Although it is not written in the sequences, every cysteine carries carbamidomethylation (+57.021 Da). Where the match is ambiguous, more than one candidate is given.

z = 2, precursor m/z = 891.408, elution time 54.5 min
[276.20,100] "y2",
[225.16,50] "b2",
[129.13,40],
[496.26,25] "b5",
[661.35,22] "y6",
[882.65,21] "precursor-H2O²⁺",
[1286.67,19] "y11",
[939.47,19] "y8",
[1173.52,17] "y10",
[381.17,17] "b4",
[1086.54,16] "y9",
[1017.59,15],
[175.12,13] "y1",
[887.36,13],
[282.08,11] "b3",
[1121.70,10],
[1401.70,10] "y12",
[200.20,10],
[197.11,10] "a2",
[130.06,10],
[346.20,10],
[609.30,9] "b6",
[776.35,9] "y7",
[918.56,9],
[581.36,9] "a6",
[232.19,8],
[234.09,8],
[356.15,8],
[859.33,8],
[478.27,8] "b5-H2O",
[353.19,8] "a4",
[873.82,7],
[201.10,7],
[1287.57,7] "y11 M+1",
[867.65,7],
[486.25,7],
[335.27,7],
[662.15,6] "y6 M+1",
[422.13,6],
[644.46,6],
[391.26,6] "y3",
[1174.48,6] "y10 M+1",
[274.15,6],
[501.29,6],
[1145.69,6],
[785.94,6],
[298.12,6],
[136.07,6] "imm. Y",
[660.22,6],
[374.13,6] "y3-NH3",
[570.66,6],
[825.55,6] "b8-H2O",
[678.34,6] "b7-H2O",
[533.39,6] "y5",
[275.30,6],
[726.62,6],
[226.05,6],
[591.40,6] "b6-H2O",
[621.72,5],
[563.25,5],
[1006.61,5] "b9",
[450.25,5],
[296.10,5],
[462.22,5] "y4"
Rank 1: HSGVDLSFYDQAADTR
Probability: 0.99
Modified residues: none | Elemental formula: C76H112N22O28 | Intensity explained: 63% | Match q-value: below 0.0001 | Protein's organism: Mycolicibacterium smegmatis | Precursor neutral mass: 1780.801 Da | Stretches of unproven order: H1-S2

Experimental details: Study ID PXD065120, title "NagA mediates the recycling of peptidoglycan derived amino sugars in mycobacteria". The sample under study is from Mycolicibacterium smegmatis. Sample conditions: material: whole cells; medium: Middlebrook 7H9; time: mid-exponential phase (OD600 0.8); genotype: wild type. The protease here was trypsin. Instrument of acquisition: Orbitrap Fusion. MS2 resolution: low (0.5 m/z tolerance).